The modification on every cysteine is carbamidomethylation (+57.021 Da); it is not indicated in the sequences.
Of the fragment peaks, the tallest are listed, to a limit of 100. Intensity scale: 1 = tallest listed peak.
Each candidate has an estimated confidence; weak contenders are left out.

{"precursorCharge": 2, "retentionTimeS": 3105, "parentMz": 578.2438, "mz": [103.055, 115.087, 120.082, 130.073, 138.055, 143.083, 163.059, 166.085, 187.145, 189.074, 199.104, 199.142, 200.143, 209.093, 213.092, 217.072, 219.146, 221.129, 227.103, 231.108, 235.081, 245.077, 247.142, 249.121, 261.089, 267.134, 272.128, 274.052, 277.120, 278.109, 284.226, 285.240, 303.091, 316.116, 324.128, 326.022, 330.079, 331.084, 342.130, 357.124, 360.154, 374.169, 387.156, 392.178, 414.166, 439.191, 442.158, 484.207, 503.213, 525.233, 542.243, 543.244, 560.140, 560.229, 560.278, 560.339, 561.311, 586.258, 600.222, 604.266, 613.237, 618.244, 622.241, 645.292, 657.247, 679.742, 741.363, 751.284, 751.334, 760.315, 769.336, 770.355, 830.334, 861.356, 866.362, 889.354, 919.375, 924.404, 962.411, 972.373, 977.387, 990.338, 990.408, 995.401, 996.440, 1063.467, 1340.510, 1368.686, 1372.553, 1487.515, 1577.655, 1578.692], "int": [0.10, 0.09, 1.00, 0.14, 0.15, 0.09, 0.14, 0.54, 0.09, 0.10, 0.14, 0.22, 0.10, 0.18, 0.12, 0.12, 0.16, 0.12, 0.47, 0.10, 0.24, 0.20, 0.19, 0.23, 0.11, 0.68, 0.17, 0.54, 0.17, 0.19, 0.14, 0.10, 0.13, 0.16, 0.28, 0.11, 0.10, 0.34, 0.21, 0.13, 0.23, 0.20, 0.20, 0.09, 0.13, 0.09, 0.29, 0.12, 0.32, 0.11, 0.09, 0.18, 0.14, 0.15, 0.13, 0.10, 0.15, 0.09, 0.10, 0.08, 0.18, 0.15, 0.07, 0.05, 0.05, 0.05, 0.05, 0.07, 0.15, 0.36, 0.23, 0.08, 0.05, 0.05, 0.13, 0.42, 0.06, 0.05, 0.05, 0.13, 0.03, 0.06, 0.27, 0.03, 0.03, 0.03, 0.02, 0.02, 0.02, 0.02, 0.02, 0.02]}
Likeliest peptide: AAEDPEFETF [99%]
Matched intensity: 42%
Observed mass: 1154.473 Da
Specificity: one end was not made by the enzyme
Residues whose order the peaks leave open: none
Assigned peaks: imm F at 120.082, y2 at 267.134, y1 at 166.085, b8 at 889.354, b7 at 760.315, internal PEFE at 503.213, b9 at 990.408, y6 at 769.336, y2-H2O at 249.121, internal EDP at 342.130, internal PEF at 374.169, b4 at 387.156, b6 at 613.237, y4 at 543.244, b3 at 272.128, internal AED at 316.116, y6-H2O at 751.334, y7-H2O at 866.362, b5 at 484.207, y4-H2O at 525.233, a2 at 115.087, b2 at 143.083, a9 at 962.411, y8-H2O at 995.401

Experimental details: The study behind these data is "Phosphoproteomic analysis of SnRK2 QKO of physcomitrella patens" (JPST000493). Recorded for this sample: organism: Physcomitrella patens. Protease: trypsin. The experiment used TripleTOF 5600 as its mass spectrometer.